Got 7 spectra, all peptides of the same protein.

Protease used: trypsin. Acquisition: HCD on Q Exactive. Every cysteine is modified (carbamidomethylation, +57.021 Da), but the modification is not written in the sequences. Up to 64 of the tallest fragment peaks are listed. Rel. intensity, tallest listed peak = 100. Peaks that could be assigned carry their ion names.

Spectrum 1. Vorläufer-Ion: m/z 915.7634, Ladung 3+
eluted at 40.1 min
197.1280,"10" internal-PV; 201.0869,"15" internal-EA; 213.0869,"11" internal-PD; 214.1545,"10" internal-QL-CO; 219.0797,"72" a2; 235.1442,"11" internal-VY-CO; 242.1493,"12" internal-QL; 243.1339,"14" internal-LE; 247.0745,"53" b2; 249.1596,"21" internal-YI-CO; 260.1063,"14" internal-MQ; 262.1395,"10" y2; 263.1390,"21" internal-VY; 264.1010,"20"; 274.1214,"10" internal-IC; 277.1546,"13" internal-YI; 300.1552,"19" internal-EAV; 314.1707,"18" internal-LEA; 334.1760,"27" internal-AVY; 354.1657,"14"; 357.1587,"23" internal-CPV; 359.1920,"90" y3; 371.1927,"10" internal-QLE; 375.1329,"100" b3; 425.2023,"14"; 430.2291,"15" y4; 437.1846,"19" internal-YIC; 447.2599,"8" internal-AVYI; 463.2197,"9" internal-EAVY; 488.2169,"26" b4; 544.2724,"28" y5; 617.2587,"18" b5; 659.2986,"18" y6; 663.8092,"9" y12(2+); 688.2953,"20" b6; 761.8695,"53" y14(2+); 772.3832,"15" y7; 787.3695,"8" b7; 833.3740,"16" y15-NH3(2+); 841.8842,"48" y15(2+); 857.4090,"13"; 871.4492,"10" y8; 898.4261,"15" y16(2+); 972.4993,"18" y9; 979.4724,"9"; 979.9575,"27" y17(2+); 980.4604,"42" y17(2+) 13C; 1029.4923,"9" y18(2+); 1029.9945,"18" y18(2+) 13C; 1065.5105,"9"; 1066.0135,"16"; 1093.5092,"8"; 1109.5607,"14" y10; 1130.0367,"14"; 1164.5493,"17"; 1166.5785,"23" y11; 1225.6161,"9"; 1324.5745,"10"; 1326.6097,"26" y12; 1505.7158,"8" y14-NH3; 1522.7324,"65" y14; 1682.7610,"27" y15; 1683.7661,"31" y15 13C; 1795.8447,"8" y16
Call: DMQLEAVYICPVCGHTVLDNAPDK (confidence 0.99)

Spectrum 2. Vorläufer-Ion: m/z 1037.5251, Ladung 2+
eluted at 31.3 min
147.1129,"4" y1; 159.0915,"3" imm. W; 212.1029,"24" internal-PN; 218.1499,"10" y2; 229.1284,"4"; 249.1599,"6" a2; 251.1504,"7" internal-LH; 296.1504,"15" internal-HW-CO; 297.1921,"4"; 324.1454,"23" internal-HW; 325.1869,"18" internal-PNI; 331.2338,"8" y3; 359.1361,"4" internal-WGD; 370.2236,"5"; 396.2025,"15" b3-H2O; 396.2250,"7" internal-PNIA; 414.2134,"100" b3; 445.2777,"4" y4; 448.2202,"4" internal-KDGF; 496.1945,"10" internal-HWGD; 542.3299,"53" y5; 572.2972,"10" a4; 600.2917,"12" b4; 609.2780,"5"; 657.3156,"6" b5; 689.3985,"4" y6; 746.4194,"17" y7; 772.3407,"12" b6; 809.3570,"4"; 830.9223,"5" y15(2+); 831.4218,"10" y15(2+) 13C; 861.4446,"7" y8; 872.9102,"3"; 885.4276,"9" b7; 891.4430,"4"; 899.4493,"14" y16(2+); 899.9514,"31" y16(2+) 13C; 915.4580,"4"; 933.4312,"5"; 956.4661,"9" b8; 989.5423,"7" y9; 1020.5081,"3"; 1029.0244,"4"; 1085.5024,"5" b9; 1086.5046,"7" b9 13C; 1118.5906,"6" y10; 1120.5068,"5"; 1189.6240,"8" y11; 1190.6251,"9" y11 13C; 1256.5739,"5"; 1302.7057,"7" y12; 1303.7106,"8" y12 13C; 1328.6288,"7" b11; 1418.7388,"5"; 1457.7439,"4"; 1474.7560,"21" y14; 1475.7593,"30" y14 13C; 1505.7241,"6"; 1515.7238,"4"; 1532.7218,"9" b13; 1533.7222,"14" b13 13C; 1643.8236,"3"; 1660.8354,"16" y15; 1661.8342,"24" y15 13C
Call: YLHWGDLAEKDGFPNIAK (confidence 0.99)

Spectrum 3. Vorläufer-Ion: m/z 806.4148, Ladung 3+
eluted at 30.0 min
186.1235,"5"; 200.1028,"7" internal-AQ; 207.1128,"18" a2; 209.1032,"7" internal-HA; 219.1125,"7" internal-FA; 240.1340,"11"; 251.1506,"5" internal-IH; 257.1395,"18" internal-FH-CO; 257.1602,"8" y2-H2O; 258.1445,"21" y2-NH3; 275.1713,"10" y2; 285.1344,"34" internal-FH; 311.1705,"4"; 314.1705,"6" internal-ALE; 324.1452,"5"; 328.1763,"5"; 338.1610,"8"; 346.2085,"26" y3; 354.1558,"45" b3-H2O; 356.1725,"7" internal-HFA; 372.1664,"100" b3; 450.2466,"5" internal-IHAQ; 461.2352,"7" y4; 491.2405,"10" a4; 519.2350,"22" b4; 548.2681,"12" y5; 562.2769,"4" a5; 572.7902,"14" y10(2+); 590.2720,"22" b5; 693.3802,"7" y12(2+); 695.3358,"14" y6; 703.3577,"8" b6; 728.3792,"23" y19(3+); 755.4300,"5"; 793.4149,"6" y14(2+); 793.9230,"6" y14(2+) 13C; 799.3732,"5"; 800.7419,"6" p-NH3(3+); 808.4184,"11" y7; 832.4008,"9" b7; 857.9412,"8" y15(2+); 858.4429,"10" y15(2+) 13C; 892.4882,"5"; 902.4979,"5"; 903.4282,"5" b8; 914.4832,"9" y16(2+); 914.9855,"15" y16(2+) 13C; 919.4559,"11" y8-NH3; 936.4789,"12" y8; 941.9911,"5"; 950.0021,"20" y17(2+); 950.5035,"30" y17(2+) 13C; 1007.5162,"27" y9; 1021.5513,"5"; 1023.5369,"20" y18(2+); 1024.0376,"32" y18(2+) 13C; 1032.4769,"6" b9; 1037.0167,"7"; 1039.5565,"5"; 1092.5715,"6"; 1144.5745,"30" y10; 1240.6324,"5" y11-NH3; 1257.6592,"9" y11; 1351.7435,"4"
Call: SFHFALEAEKIHAQLFSDAQK (confidence 0.99)

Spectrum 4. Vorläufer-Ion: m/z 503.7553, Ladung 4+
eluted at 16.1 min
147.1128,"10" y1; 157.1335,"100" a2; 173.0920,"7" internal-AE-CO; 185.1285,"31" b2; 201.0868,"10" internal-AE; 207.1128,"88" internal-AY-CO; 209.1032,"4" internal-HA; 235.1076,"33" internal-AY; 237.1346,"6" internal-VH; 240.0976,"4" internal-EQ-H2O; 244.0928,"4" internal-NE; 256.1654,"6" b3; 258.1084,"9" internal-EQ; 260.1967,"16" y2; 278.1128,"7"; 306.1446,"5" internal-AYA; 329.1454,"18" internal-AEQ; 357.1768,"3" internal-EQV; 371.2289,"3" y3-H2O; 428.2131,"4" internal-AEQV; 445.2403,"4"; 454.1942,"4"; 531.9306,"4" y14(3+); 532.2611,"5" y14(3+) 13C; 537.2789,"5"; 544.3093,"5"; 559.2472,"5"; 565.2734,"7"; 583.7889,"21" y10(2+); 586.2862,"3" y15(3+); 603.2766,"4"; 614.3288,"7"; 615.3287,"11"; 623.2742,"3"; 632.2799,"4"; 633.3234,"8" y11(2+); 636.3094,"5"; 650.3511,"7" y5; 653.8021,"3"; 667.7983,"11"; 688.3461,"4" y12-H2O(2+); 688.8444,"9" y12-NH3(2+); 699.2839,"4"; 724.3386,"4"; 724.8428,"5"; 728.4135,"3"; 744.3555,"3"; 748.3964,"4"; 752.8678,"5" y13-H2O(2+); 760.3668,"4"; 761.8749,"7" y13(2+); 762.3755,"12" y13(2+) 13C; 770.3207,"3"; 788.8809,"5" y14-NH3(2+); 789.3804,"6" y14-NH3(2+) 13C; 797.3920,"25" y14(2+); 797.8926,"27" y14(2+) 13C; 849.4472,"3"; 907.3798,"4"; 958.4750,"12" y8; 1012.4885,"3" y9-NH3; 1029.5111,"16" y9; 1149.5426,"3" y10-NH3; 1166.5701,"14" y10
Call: AIAYAEQVHAGNHFNELK (confidence 0.99)
Likely interfering peptide: GVTGFVGPGSK, charge 2, m/z 503.27; its peaks: y5 445.2403, y6 544.3093, y8 748.3964, y9 849.4472

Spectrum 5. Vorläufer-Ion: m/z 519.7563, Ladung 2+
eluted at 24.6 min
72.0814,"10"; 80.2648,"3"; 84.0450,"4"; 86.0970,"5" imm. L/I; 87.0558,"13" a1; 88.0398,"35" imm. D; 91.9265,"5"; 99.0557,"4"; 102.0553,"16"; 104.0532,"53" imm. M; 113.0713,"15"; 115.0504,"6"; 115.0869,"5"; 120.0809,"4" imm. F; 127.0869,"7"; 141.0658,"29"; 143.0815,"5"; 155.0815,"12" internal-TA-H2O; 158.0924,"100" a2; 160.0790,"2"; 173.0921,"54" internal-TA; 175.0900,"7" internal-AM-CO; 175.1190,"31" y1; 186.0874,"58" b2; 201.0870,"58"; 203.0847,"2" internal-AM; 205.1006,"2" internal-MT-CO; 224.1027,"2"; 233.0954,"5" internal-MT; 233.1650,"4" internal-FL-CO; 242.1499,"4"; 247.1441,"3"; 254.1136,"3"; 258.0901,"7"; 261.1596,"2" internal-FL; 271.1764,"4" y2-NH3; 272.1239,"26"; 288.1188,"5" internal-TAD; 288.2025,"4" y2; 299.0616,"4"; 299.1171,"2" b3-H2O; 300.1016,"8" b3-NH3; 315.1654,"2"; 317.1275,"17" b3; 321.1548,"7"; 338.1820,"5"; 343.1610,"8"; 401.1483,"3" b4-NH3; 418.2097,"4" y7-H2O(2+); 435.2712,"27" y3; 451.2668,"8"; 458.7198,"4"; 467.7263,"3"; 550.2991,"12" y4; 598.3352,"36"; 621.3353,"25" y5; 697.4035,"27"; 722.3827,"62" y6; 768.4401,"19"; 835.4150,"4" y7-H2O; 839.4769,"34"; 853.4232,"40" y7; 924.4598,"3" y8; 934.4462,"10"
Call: NAMTADFLR (confidence 0.99)

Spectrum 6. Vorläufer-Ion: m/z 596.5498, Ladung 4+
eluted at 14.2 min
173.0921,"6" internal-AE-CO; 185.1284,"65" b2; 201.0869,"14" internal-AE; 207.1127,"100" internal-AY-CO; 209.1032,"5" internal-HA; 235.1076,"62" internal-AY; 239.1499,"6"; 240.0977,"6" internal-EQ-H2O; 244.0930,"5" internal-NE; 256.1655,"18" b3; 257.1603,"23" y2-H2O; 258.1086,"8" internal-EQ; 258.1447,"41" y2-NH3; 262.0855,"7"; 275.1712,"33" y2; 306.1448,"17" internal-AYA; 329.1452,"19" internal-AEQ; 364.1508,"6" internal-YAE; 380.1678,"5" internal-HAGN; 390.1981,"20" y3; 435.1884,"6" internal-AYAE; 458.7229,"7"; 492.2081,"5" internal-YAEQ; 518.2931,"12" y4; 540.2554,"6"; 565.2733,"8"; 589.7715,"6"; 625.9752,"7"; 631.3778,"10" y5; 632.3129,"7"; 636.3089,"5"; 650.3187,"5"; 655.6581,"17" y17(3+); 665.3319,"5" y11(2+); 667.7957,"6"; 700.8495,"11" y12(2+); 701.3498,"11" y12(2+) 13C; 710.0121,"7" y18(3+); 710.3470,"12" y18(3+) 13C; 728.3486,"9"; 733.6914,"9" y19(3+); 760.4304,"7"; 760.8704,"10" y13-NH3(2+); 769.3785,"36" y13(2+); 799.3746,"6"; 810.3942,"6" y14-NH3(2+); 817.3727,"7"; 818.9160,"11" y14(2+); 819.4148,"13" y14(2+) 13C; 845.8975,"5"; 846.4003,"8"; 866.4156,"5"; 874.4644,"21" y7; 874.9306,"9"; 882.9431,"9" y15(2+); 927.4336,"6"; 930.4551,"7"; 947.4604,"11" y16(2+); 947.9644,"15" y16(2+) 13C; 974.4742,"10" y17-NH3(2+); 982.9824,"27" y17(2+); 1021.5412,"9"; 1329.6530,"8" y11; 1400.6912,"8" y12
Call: AIAYAEQVHAGNHFNELKDQK (confidence 0.99)

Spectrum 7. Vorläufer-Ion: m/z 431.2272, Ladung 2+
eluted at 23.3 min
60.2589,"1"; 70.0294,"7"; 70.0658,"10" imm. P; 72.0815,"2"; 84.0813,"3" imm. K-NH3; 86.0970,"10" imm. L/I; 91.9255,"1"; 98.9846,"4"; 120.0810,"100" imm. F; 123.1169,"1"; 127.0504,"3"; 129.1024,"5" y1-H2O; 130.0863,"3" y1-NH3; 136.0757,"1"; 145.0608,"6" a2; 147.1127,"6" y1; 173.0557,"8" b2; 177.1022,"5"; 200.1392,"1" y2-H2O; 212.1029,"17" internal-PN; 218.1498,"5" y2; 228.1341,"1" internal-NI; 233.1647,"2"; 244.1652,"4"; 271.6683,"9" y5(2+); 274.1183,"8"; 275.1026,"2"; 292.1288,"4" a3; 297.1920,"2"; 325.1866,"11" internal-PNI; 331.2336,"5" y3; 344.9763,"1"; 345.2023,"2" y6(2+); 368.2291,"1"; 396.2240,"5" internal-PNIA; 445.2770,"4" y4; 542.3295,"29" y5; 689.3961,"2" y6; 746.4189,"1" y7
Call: DGFPNIAK (confidence 0.99)

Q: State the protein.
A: Rubrerythrin (Cthe_1771, A3DGB3, Acetivibrio thermocellus).

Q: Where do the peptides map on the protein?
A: NAMTADFLR (5-13), YLHWGDLAEKDGFPNIAK (26-43), DGFPNIAK (36-43), AIAYAEQVHAGNHFNELK (47-64), AIAYAEQVHAGNHFNELKDQK (47-67), SFHFALEAEKIHAQLFSDAQK (120-140), DMQLEAVYICPVCGHTVLDNAPDK (147-170).

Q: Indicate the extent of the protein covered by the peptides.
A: 51% (93 of 184 residues).